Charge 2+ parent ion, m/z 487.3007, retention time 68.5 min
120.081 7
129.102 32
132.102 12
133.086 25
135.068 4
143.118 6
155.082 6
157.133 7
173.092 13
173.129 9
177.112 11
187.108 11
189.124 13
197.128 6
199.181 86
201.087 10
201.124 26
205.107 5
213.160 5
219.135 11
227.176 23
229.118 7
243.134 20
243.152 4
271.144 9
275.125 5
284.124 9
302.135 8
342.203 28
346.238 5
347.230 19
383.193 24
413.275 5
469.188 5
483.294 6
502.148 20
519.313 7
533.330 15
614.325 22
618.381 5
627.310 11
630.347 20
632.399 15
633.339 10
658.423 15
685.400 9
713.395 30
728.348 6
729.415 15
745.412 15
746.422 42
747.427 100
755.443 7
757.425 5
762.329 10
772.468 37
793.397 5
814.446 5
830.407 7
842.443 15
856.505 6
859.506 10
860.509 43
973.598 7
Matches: {"ILDVSVKTV": "confident"}
Mods: none
Formula: C44H80N10O14
Calculated monoisotopic mass: 972.5855 Da
Share of listed intensity explained: 41%
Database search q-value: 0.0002
Source protein: Toll-like receptor 1 (TLR1, Q15399)
Taxon: Homo sapiens
Precursor neutral mass: 972.587 Da
Residues whose order the peaks leave open: S5-V6, T8-V9
Peak labels: 199.181 -> a(2)+, 201.124 -> y(2)-H2O+, 219.135 -> y(2)+, 227.176 -> b(2)+, 284.124 -> internal DVS-H2O, 302.135 -> internal DVS, 342.203 -> b(3)+, 347.230 -> y(3)+, 533.330 -> y(5)+, 632.399 -> y(6)+, 729.415 -> y(7)-H2O+, 747.427 -> y(7)+, 860.509 -> y(8)+, 973.598 -> prec+

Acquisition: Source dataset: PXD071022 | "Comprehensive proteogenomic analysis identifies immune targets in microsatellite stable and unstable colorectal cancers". The biological material was derived from Homo sapiens. Peptides analyzed as is, no protease digest. Spectra from Orbitrap Ascend.